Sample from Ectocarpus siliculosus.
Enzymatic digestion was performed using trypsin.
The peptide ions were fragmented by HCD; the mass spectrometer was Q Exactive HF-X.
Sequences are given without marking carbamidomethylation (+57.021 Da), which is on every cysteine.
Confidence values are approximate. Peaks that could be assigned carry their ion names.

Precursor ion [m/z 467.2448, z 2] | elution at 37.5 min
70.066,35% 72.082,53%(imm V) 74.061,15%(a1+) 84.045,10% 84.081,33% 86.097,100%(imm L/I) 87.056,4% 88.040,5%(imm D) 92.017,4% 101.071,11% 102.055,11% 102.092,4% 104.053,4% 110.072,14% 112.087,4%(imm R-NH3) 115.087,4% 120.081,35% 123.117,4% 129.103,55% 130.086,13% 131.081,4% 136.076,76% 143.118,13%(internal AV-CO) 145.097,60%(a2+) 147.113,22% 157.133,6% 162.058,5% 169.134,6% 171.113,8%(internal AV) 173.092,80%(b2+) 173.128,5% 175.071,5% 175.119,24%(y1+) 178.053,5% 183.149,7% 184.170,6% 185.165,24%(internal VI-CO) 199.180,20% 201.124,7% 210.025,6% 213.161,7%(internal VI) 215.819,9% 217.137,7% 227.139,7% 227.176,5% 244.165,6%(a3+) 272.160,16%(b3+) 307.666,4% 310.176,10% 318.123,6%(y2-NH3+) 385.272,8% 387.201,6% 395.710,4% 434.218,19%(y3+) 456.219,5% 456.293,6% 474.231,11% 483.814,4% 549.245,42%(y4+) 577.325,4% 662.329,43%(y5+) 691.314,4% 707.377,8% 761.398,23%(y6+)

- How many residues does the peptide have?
  It contains 8 residues.

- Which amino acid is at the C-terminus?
  R = arginine.

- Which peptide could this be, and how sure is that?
  TAVIDVCR
Estimated confidence: 0.99
Alternative assignments: nothing close